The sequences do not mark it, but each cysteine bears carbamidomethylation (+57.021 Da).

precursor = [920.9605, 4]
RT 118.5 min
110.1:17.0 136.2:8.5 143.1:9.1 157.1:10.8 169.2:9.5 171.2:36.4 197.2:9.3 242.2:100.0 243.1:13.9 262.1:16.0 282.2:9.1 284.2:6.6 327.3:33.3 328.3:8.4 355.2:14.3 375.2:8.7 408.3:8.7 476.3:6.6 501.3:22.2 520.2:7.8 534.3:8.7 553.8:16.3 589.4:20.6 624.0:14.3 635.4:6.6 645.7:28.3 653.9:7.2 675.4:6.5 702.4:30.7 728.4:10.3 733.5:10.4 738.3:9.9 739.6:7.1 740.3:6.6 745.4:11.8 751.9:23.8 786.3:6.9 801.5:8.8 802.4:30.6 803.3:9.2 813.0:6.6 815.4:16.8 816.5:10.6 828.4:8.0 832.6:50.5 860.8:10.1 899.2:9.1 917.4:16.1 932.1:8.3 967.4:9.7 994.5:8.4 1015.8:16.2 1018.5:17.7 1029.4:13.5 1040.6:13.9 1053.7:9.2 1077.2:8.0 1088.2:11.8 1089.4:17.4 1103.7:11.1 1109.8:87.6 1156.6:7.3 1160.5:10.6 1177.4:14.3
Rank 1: VAAIPALHDVSEFIHFACTSEDINNLSHALM(ox)LK with an M+1 precursor
Confidence in the match: moderate, 70%
Competing matches: VAAIPALHDVSEFIHFACTSEDINN(deam)LSHALM(ox)LK (very low, 5%); VAAIPALHDVSEFIHFACTSEDIN(deam)NLSHALM(ox)LK (very low, 5%)
Measured neutral mass: 3679.813 Da (M+1 peak)
Explained peaks for the leading candidate:
110.1:17.0[Imm-H] 136.2:8.5[unknown] 143.1:9.1[a2] 157.1:10.8[unknown] 169.2:9.5[unknown] 171.2:36.4[b2] 197.2:9.3[unknown] 242.2:100.0[b3] 243.1:13.9[unknown] 262.1:16.0[unknown] 282.2:9.1[unknown] 284.2:6.6[unknown] 327.3:33.3[a4] 328.3:8.4[unknown] 355.2:14.3[b4] 375.2:8.7[unknown] 408.3:8.7[y7++] 476.3:6.6[unknown] 501.3:22.2[unknown] 520.2:7.8[y4] 534.3:8.7[unknown] 553.8:16.3[unknown] 589.4:20.6[unknown] 624.0:14.3[unknown] 635.4:6.6[y11++] 645.7:28.3[unknown] 653.9:7.2[unknown] 675.4:6.5[unknown] 702.4:30.7[unknown] 728.4:10.3[y6] 733.5:10.4[unknown] 738.3:9.9[unknown] 739.6:7.1[unknown] 740.3:6.6[unknown] 745.4:11.8[unknown] 751.9:23.8[unknown] 786.3:6.9[unknown] 801.5:8.8[unknown] 802.4:30.6[unknown] 803.3:9.2[unknown] 813.0:6.6[unknown] 815.4:16.8[y7] 816.5:10.6[y7 iso1] 828.4:8.0[unknown] 832.6:50.5[unknown] 860.8:10.1[unknown] 899.2:9.1[unknown] 917.4:16.1[unknown] 932.1:8.3[unknown] 967.4:9.7[y17++] 994.5:8.4[unknown] 1015.8:16.2[y26+++] 1018.5:17.7[unknown] 1029.4:13.5[unknown] 1040.6:13.9[y18++ or b19++] 1053.7:9.2[unknown] 1077.2:8.0[y28+++] 1088.2:11.8[unknown] 1089.4:17.4[unknown] 1103.7:11.1[unknown] 1109.8:87.6[unknown] 1156.6:7.3[y10] 1160.5:10.6[unknown] 1177.4:14.3[unknown]

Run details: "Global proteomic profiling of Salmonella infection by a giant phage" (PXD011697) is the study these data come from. The sample originates from Salmonella phage SPN3US. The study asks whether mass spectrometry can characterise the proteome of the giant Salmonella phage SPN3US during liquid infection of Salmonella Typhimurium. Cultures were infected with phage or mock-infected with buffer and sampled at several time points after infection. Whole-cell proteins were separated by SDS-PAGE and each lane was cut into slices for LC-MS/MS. Sample details: material: cells; medium: M9CA medium with glucose. The proteins were cleaved with trypsin. Spectra were acquired on Orbitrap Fusion Lumos. Fragments were measured at unit resolution, so match them within 0.5 m/z.